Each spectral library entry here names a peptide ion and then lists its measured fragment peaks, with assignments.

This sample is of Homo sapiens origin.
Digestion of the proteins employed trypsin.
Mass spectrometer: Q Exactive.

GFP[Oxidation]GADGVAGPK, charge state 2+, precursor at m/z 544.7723
442.727 ... 9999 y10++ | 86.060 ... 3586 | 177.102 ... 3269 a2+ | 771.398 ... 2641 y9+ |
86.097 ... 2221 | 884.448 ... 2073 y10+ | 171.076 ... 1784 internal-P[Oxidation]G | 120.081 ... 1714 immonium F |
714.377 ... 1355 y8+ | 528.312 ... 1288 y6+ | 643.341 ... 1288 y7+ | 372.224 ... 793 y4+ |
357.140 ... 729 internal-P[Oxidation]GAD | 143.082 ... 726 internal-P[Oxidation]G-CO | 301.186 ... 684 y3+ | 242.113 ... 605 internal-P[Oxidation]GA |
205.097 ... 589 b2+ | 129.103 ... 501 y1-H2O+ | 244.166 ... 451 y2+ | 171.150 ... 405 |
136.076 ... 396 | 84.081 ... 346 immonium K-NH3 | 175.119 ... 342 | 127.087 ... 329 internal-GP-CO |
143.118 ... 323 internal-VA-CO | 155.081 ... 286 internal-GP | 101.071 ... 152 internal-GA-CO | 584.260 ... 151 |
433.724 ... 149 y10-H2O++ | 84.045 ... 143 | 201.123 ... 141 | 485.236 ... 140 |
147.113 ... 135 y1+ | 85.011 ... 131 | 171.113 ... 112 internal-VA | 115.087 ... 112 |
102.055 ... 111 | 110.072 ... 108 | 641.289 ... 108 | 526.767 ... 107 |
182.081 ... 105 | 214.120 ... 103 | 129.066 ... 103 internal-GA | 130.065 ... 102
Certainty: 90%